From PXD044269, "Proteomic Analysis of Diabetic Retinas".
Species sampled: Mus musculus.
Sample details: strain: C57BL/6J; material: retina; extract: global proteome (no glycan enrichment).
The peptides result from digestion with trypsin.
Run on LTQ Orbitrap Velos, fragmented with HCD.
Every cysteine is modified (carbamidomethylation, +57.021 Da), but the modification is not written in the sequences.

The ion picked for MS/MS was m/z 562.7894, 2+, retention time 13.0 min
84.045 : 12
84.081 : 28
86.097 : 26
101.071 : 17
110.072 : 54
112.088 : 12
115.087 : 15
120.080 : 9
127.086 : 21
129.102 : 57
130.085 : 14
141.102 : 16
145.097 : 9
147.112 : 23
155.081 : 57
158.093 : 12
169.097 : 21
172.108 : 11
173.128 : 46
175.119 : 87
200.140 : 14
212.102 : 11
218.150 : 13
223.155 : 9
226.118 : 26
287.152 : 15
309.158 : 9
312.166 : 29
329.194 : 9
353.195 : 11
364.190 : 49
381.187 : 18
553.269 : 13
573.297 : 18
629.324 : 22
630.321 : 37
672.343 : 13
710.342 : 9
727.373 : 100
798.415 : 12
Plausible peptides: {"ATGPAPGPSVDR": 0.90}
Mods: none; Error: +1.8 ppm; Bonds covered: 5 of 11; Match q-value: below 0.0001; Taxon: Mus musculus; Precursor neutral mass: 1123.564 Da; Residues whose order the peaks leave open: A1-P4, P8-D11
Fragment assignments:
ion	m/z
imm(R-NH3)	112.088
PA-CO internal	141.102
a2	145.097
b2-H2O	155.081
y1-NH3	158.093
PA internal	169.097
y1	175.119
b3-H2O	212.102
GPA internal	226.118
b4-H2O	309.158
y7 2+	364.190
y5	573.297
y6	630.321
y7-NH3	710.342
y7	727.373
y8	798.415